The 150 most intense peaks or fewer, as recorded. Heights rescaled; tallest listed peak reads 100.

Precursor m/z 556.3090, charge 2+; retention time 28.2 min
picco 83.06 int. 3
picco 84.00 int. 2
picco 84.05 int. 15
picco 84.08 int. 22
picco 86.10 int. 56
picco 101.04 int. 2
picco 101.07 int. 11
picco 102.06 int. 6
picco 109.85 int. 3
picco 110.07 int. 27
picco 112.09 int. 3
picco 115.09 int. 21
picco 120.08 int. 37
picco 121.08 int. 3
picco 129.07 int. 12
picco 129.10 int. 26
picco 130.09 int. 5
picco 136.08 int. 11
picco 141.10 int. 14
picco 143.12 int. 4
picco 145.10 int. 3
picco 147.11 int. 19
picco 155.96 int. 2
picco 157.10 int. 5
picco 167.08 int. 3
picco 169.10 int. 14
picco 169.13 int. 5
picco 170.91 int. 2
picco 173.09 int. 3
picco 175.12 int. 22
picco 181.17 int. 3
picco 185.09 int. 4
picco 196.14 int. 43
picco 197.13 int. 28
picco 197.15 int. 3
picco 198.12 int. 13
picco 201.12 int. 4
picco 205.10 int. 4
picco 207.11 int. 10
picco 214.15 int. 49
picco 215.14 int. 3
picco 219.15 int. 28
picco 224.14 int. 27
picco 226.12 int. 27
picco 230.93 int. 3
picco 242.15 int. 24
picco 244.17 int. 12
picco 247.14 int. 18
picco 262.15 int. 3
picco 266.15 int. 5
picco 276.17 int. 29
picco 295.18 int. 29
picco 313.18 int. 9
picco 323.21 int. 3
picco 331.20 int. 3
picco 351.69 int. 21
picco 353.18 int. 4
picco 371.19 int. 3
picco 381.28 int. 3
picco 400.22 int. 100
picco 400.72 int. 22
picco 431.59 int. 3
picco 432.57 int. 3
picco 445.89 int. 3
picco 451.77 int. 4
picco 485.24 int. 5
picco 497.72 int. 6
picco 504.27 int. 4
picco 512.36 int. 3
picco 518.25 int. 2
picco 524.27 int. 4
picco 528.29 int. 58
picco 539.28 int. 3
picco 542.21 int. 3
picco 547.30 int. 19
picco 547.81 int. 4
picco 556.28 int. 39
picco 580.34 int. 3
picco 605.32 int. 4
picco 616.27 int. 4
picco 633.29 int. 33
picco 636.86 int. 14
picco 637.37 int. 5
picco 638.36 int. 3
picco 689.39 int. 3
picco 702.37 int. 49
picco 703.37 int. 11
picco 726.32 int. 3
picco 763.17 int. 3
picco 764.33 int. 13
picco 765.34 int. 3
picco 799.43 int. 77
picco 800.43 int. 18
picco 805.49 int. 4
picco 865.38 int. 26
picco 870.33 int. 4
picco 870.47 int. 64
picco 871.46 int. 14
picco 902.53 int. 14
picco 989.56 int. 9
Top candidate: QIAPPTVETR
Conf.: 99%
Other possibilities: n/a
Mods: none
Monoisotopic mass: 1110.6033 Da
Explained intensity: 49%
Backbone bonds with an ion: 7 of 9
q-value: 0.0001
From protein: Leucine rich repeat protein (TGGT1_313370, S7W864)
Position in protein: 925-934
Residues the ladder does not order: Q1-I2, V7-E8
Marked peaks: 84.05 Imm-E-H2O, 86.10 Imm-L/I, 101.07 a_1, 102.06 Imm-E, 112.09 Imm-R-NH3, 141.10 internal AP-CO, 169.10 internal AP, 175.12 y_1, 201.12 internal TV, 214.15 a_2, 224.14 b_2-H2O, 242.15 b_2, 266.15 internal APP, 276.17 y_2, 295.18 b_3-H2O, 313.18 b_3, 351.69 y_6++, 400.22 y_7++, 400.72 y_7++ isotope, 504.27 y_4, 524.27 internal PPTVE, 547.30 prec-H2O++, 547.81 prec-H2O++ isotope, 605.32 y_5, 702.37 y_6, 703.37 y_6 isotope, 799.43 y_7, 800.43 y_7 isotope, 870.47 y_8

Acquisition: The sample was sourced from Toxoplasma gondii GT1. Digestion protease: trypsin. Source instrument: Q Exactive Plus.